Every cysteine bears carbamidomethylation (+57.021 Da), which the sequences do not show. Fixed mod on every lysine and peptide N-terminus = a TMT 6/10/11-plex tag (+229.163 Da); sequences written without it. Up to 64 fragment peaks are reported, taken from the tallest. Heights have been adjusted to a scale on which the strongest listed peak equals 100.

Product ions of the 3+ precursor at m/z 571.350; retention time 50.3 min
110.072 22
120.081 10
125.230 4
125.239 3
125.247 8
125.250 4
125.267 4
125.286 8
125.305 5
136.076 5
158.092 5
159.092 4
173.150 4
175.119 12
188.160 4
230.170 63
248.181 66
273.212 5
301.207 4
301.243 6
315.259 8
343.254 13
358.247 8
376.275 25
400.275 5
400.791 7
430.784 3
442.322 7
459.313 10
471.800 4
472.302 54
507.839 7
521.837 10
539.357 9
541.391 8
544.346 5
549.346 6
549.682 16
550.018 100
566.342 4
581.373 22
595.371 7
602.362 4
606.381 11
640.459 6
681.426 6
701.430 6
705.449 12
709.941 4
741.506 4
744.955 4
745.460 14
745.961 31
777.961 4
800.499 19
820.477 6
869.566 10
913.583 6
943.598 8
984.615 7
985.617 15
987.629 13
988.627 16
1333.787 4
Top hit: KQLDVFM[Oxidation]K
Posterior probability: 98%
Other candidates: n/a
Modified residues: oxidation on M7; Share of listed intensity explained: 41%; From protein: Betaine--homocysteine S-methyltransferase 1 (LOC115545185, A0A8C4Z5D6); Species: Gadus morhua; Order not shown by the fragments: K1-Q2, L3-D4
What each peak is: imm(F) = 120.08, cleaved tag = 230.17, b2++ = 358.25, y1+ = 376.28, y2-CH4SO+ = 459.31, b4++ = 472.30, b5++ = 521.84, precursor-CH4SO+++ = 550.02, b6++ = 595.37, y3-CH4SO+ = 606.38, y4-CH4SO+ = 705.45, y5-CH4SO+ = 820.48, b4+ = 943.60

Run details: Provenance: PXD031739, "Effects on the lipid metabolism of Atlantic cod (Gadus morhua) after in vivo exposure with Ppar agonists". Biological source: Gadus morhua. Experimental condition: material: liver. Digestion of the proteins employed trypsin. These are HCD spectra acquired on Q Exactive.